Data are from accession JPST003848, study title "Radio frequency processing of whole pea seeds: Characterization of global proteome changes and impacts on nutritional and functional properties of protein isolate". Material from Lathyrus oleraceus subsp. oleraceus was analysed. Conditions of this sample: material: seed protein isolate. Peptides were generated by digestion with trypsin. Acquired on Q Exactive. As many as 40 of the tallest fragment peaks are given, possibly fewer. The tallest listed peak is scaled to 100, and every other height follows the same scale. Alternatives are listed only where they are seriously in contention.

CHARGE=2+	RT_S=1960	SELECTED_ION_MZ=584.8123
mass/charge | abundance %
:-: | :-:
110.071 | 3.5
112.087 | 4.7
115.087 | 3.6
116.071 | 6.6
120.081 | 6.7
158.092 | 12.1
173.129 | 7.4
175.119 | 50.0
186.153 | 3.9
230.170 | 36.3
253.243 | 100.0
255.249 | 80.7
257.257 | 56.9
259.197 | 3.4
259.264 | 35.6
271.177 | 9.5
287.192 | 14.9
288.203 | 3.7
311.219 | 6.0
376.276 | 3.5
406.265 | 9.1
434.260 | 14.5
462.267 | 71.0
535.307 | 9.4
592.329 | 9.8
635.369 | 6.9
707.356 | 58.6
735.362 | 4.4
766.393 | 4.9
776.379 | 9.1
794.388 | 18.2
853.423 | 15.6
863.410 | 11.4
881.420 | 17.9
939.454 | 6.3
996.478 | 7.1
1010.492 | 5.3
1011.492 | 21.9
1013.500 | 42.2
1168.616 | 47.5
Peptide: [TMT6plex]-GFTGDSSIR (prob. 99%)
Precursor error: +1.2 ppm
Share of listed intensity explained: 53%
Cleavages seen: 8 of 8
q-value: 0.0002
Species: Pisum sativum
Measured neutral mass: 1167.610 Da
Fragment annotation:
immonium R-NH3: 112.087
immonium F: 120.081
y1-NH3: 158.092
y1: 175.119
cleaved tag: 230.170
a1: 259.197
y2-NH3: 271.177
b1: 287.192
y2: 288.203
a2: 406.265
b2: 434.260
y4: 462.267
b3: 535.307
b4: 592.329
b5: 707.356
y7: 735.362
a6: 766.393
b6-H2O: 776.379
b6: 794.388
a7: 853.423
b7-H2O: 863.410
b7: 881.420
parent: 1168.616